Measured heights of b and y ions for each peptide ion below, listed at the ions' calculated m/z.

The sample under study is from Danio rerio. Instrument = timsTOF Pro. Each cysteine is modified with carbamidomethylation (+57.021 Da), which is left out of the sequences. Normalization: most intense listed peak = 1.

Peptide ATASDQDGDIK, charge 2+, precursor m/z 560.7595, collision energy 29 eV
375.224 0.212 = y3
432.245 0.442 = y4
547.272 0.519 = y5
675.331 0.558 = y6
790.358 0.250 = y7
877.390 0.365 = y8
948.427 1.000 = y9

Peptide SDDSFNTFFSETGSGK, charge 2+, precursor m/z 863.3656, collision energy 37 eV
204.134 0.214 = y2
291.166 0.290 = y3
318.093 0.297 = b3
348.188 0.435 = y4
405.125 0.352 = b4
449.235 0.642 = y5
552.194 0.317 = b5
578.278 0.524 = y6
665.310 1.000 = y7
666.237 0.359 = b6
767.284 0.221 = b7
812.378 0.524 = y8
914.353 0.069 = b8
959.447 0.303 = y9
1060.495 0.214 = y10
1148.453 0.414 = b10
1174.537 0.290 = y11
1321.606 0.062 = y12
1378.543 0.076 = b12

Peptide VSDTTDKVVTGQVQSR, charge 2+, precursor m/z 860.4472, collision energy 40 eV
262.151 0.211 = y2
302.135 0.136 = b3
390.210 0.225 = y3
403.182 0.213 = b4
489.278 0.115 = y4
504.230 0.116 = b5
617.337 0.166 = y5
619.257 0.330 = b6
674.358 0.225 = y6
747.352 0.120 = b7
775.406 0.598 = y7
846.420 0.505 = b8
874.474 1.000 = y8
945.489 0.157 = b9
973.543 0.398 = y9
1046.536 0.066 = b10
1101.637 0.100 = y10
1103.558 0.062 = b11
1216.664 0.059 = y11
1231.616 0.062 = b12
1317.712 0.059 = y12
1330.685 0.039 = b13
1418.760 0.015 = y13
1545.776 0.015 = b15

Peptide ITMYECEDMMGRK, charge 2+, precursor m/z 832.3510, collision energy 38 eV
215.139 0.578 = b2
346.180 0.422 = b3
360.235 0.556 = y3
491.276 0.433 = y4
509.243 0.600 = b4
622.316 1.000 = y5
638.285 0.578 = b5
737.343 0.500 = y6
798.316 0.411 = b6
866.386 0.400 = y7
927.359 0.411 = b7
1026.417 0.456 = y8
1042.386 0.256 = b8
1155.459 0.456 = y9
1318.522 0.222 = y10
1449.563 0.278 = y11

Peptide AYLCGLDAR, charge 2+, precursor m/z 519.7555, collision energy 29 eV
235.108 0.148 = b2
246.156 0.787 = y2
474.267 0.197 = y4
531.289 0.935 = y5
691.319 1.000 = y6
804.403 0.639 = y7
967.467 0.377 = y8

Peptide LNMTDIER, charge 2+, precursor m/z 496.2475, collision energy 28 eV
228.134 0.160 = b2
304.162 0.125 = y2
417.246 0.437 = y3
460.222 0.072 = b4
532.273 1.000 = y4
575.249 0.077 = b5
633.320 0.720 = y5
688.333 0.061 = b6
764.361 0.515 = y6
878.404 0.440 = y7

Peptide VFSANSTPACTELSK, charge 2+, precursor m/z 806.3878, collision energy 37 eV
234.145 0.358 = y2
247.144 0.394 = b2
334.176 0.423 = b3
347.229 0.358 = y3
405.213 0.139 = b4
476.271 0.321 = y4
519.256 1.000 = b5
577.319 0.204 = y5
606.288 0.511 = b6
707.336 0.350 = b7
737.350 0.292 = y6
804.389 0.175 = b8
808.387 0.584 = y7
875.426 0.234 = b9
905.440 0.263 = y8
1006.487 0.270 = y9
1093.519 0.212 = y10
1207.562 0.080 = y11
1278.599 0.409 = y12
1365.631 0.139 = y13

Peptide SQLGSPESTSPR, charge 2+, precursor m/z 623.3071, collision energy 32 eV
216.098 0.634 = b2
329.182 0.366 = b3
359.204 0.406 = y3
386.203 0.398 = b4
473.235 0.317 = b5
547.283 0.073 = y5
676.326 0.252 = y6
773.379 1.000 = y7
860.411 0.333 = y8
887.411 0.471 = b9
917.432 0.561 = y9
1030.516 0.285 = y10

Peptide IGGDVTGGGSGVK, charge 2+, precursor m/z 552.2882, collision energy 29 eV
228.134 0.210 = b3
343.161 0.371 = b4
390.235 0.210 = y4
442.230 0.573 = b5
504.278 0.452 = y6
543.277 0.153 = b6
561.299 0.387 = y7
600.299 0.073 = b7
662.347 1.000 = y8
761.415 0.339 = y9
876.442 0.073 = y10
933.464 0.242 = y11
990.485 0.347 = y12

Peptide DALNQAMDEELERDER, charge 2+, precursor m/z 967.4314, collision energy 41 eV
175.119 0.490 = y1
300.155 0.240 = b3
304.162 1.000 = y2
414.198 0.312 = b4
419.188 0.156 = y3
542.257 0.385 = b5
575.290 0.604 = y4
613.294 0.094 = b6
744.334 0.135 = b7
817.416 0.208 = y6
859.361 0.198 = b8
946.459 0.677 = y7
988.404 0.240 = b9
1075.501 0.219 = y8

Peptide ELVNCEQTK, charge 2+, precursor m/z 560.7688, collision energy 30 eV
243.134 0.149 = b2
248.160 0.061 = y2
342.202 0.277 = b3
376.219 0.074 = y3
505.262 0.304 = y4
665.292 1.000 = y5
779.335 0.986 = y6
878.404 0.365 = y7
991.488 0.277 = y8

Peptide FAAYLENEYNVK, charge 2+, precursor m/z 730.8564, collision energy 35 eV
219.113 0.611 = b2
290.150 0.432 = b3
360.224 0.532 = y3
453.213 0.525 = b4
523.287 0.410 = y4
566.297 0.288 = b5
652.330 0.367 = y5
695.340 0.158 = b6
766.373 0.763 = y6
895.416 1.000 = y7
938.425 0.079 = b8
1008.500 0.568 = y8
1101.489 0.137 = b9
1171.563 0.302 = y9
1215.532 0.079 = b10
1242.600 0.079 = y10
1313.637 0.482 = y11
1314.600 0.273 = b11

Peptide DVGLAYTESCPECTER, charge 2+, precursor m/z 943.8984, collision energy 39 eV
215.103 0.043 = b2
272.124 0.273 = b3
304.162 0.031 = y2
385.208 0.602 = b4
405.209 0.177 = y3
456.245 0.774 = b5
565.240 0.113 = y4
619.309 0.729 = b6
694.282 0.120 = y5
720.356 0.324 = b7
791.335 1.000 = y6
849.399 0.212 = b8
936.431 0.215 = b9
951.366 0.493 = y7
1038.398 0.529 = y8
1096.462 0.200 = b10
1167.441 0.317 = y9
1268.488 0.287 = y10
1322.557 0.051 = b12
1431.552 0.089 = y11
1482.588 0.066 = b13
1502.589 0.092 = y12
1615.673 0.013 = y13